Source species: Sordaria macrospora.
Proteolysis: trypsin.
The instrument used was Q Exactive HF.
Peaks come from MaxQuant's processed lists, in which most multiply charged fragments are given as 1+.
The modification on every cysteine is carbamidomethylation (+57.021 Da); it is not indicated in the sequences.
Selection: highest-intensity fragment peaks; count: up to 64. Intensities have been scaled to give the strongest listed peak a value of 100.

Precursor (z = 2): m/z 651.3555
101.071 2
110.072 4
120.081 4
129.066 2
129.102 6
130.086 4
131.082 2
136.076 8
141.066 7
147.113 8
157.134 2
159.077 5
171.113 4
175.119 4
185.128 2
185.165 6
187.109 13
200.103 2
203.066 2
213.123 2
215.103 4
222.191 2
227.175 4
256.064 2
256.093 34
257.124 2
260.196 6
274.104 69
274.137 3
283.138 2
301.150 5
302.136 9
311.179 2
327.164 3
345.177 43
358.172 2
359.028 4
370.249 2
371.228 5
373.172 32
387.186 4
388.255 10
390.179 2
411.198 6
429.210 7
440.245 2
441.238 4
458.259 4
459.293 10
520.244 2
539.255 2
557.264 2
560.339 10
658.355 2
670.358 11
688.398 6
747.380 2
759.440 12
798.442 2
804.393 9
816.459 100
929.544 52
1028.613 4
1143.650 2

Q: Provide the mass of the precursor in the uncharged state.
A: Subtract 1.00728 from the m/z and multiply the result by 2: 1300.696 Da.

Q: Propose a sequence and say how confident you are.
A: ASDVIGAQTAQLK, probability 99%

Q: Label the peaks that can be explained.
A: 816.46 is y8+, 274.10 is b3+, 929.54 is y9+, 345.18 is a4+, 256.09 is b3-H2O+, 373.17 is b4+, 187.11 is int DV-CO, 759.44 is y7+, 459.29 is y4+, 560.34 is y5+, 388.26 is y3+, 302.14 is int SDV, 147.11 is y1+, 141.07 is b2-H2O+, 429.21 is int QTAQ, 260.20 is y2+, 688.40 is y6+, 129.10 is y1-H2O+, 371.23 is y3-NH3+, 159.08 is b2+, 301.15 is int AQT, 215.10 is int DV, 1028.61 is y10+, 130.09 is y1-NH3+, 171.11 is int IG, 131.08 is a2+, 101.07 is imm Q, 358.17 is int GAQT, 257.12 is int GAQ, 203.07 is int SD, 798.44 is y8-H2O+, 200.10 is int AQ, 129.07 is int GA, 1143.65 is y11+

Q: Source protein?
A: Reticulon-like protein (SMACR_00989, A0A8S8ZN34), residues 251 to 263.

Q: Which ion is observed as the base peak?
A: The peak at m/z 816.459 is assigned to y8+, which represents the last 8 residues (GAQTAQLK), charge 1+.

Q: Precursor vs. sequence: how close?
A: The computed m/z is 651.3566; the error is therefore -1.7 ppm.